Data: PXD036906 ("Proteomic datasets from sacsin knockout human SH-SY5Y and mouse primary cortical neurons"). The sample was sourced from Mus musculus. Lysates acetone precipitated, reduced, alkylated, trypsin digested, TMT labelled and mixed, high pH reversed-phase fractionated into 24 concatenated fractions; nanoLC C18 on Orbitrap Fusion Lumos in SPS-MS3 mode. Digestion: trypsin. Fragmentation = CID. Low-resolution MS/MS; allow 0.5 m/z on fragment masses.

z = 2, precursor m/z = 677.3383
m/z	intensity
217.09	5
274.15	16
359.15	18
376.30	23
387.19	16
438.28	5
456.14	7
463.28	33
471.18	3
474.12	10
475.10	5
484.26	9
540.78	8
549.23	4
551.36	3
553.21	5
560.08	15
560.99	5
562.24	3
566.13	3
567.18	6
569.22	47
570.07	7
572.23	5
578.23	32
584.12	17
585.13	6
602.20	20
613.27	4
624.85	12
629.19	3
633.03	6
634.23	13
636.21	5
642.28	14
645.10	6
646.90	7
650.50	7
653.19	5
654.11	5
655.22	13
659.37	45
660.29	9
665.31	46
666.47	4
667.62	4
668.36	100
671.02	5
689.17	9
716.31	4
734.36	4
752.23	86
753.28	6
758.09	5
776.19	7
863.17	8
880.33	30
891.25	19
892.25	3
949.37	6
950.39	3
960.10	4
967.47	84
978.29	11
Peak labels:
y1+	376.30
y2+	463.28
y3+	578.23
y4+	665.31
y5+	752.23
y6+	880.33
y7+	967.47
y7++	484.26
y8++	540.78
y9++	569.22
y10++	634.23
b2+	217.09
b3+	274.15
b4+	387.19
b5+	474.12
b6+	602.20
b7+	689.17
b8+	776.19
b9+	891.25
b10+	978.29
y5-H2O+	734.36
y7-H2O+	949.37
y10-H2O++	624.85
b5-H2O+	456.14
b6-H2O+	584.12
a4+ or y1-NH3+	359.15
p-H2O++	668.36
y4+ iso1	666.47
y5+ iso1	753.28
b9+ iso1	892.25
Assignment: SEGLSQSSDSK(tmt)
Conf.: very strong, 99%
Mods: a TMT 6/10/11-plex tag on K11 | Theoretical neutral mass: 1352.6622 Da | Precursor mass error: -0.1 ppm | Intensity explained: 75% | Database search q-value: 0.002 | Measured neutral mass: 1352.662 Da | Order taken from the database: none